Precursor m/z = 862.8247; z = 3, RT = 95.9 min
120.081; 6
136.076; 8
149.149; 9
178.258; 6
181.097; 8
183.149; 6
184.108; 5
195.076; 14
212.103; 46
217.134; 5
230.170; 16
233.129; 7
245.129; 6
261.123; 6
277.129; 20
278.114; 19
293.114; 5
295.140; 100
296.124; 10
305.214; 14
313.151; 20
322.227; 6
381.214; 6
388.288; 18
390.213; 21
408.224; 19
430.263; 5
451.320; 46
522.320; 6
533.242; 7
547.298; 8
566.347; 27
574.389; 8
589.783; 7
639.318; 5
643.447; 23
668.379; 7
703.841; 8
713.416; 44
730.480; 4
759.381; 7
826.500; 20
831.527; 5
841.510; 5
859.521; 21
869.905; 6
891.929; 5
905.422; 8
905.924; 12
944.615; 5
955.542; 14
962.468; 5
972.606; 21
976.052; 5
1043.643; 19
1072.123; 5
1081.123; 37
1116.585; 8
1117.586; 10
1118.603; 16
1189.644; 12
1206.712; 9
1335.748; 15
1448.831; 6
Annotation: imm. F at 120.081 | imm. Y at 136.076 | a2 at 184.108 | b2-NH3 at 195.076 | b2 at 212.103 | int(YE) at 293.114 | b3-H2O at 295.140 | b3-NH3 at 296.124 | cleaved tag at 305.214 | b3 at 313.151 | b4-H2O at 408.224 | y1 at 451.320 | y2 at 566.347 | int(PLK(tmtpro)) at 643.447 | y3 at 713.416 | int(PLK(tmtpro)S) at 730.480 | y4 at 826.500 | int(PLK(tmtpro)SE) at 859.521 | y5 at 955.542 | int(PLK(tmtpro)SEL) at 972.606 | y11^2 at 976.052 | y13-H2O^2 at 1072.123 | y13^2 at 1081.123 | y6 at 1118.603 | y7 at 1189.644
Proposed peptide: NPTIPLK(tmtpro)SELAYEIFDK(tmtpro) (99%)
Molecular formula: C108[13C]14H194N22[15N]4O34 | Monoisotopic mass: 2585.4602 Da | Share of listed intensity explained: 61% | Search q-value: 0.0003 | Protein: Myomesin 2 (Myom2, Q14BI5) | Residues: 1013-1029 | Protein's organism: Mus musculus | Residues whose order the peaks leave open: N1-P2, P5-L6, K7-L10

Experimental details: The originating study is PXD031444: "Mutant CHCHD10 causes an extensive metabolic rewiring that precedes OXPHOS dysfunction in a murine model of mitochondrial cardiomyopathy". Biological source: Mus musculus. Conditions of this sample: material: heart. The digesting enzyme was trypsin. Acquired on Orbitrap Fusion Lumos with HCD.